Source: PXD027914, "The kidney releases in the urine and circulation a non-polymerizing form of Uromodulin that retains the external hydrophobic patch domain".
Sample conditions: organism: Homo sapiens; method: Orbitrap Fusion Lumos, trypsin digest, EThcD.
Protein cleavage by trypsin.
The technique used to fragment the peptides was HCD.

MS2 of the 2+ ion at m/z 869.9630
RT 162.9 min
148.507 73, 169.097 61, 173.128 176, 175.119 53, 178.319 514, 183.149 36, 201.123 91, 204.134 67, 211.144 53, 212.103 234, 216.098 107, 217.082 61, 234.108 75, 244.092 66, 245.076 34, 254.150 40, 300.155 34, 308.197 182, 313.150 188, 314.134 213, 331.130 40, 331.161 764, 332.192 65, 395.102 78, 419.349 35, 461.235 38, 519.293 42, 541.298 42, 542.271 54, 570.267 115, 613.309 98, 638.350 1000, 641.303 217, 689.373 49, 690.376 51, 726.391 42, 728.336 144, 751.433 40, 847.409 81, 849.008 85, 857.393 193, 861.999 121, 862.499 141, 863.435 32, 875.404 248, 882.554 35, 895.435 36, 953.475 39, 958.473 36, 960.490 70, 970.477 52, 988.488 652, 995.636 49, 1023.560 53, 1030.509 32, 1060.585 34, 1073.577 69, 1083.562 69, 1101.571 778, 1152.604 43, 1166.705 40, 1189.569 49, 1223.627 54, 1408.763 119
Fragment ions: {"234.108": "y2", "331.161": "y3", "541.298": "y5", "638.350": "y6", "751.433": "y7", "570.267": "b5", "641.303": "b6", "728.336": "b7", "875.404": "b8", "988.488": "b9", "1101.571": "b10", "1408.763": "b13", "216.098": "y2-18", "217.082": "y2-17", "313.150": "y3-18", "314.134": "y3-17", "857.393": "b8-18", "970.477": "b9-18", "1083.562": "b10-18", "542.271": "a5", "613.309": "a6", "847.409": "a8", "960.490": "a9", "1073.577": "a10", "183.149": "internal-LP-28", "211.144": "internal-LP", "212.103": "internal-PN", "308.197": "internal-LPP", "519.293": "internal-PPLPN"}
Assignment: DFLGHASFILPPLPNT (confidence 99%)
Modified residues: none; Molecular formula: C83H123N19O22; Error: +1.4 ppm; Explained intensity: 71%; Backbone bonds with an ion: 9 of 15; Peptide ends: one end was not made by the enzyme; Residues whose order the peaks leave open: D1-H5, P12-L13, N15-T16